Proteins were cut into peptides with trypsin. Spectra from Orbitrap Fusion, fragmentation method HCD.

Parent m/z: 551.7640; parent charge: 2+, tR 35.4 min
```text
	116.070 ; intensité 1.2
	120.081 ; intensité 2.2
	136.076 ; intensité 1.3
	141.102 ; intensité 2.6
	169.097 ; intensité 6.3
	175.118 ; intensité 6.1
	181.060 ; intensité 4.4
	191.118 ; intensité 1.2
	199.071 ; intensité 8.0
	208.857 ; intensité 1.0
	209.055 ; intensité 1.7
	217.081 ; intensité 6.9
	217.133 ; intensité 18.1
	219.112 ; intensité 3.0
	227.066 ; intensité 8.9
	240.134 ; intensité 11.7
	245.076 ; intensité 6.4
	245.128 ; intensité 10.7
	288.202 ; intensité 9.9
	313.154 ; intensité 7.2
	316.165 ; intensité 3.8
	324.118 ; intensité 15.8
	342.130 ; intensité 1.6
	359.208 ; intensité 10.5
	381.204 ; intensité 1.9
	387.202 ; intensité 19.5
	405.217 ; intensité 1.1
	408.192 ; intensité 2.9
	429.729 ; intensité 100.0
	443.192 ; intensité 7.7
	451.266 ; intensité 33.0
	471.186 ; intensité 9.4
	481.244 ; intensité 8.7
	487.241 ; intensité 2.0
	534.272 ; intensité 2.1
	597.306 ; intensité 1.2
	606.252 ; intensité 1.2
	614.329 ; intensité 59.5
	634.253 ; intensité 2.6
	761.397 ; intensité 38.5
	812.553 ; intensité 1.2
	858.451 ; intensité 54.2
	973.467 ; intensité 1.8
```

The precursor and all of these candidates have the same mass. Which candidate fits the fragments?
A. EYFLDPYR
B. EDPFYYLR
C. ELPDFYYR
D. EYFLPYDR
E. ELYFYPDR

Best fit: B
Matches among the b and y ions: 3 for A, 11 for B, 3 for C, 3 for D and 4 for E.

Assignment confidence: 0.99
Peak identities: immonium F at 120.081; immonium Y at 136.076; y1 at 175.118; a2 at 217.081; internal PF-CO at 217.133; b2-H2O at 227.066; b2 at 245.076; internal PF at 245.128; y2 at 288.202; b3-H2O at 324.118; b3 at 342.130; y5++ at 381.204; internal PFY at 408.192; y6++ at 429.729; y3 at 451.266; b4-H2O at 471.186; y7++ at 487.241; y4-NH3 at 597.306; y4 at 614.329; b5-H2O at 634.253; y5 at 761.397; y6 at 858.451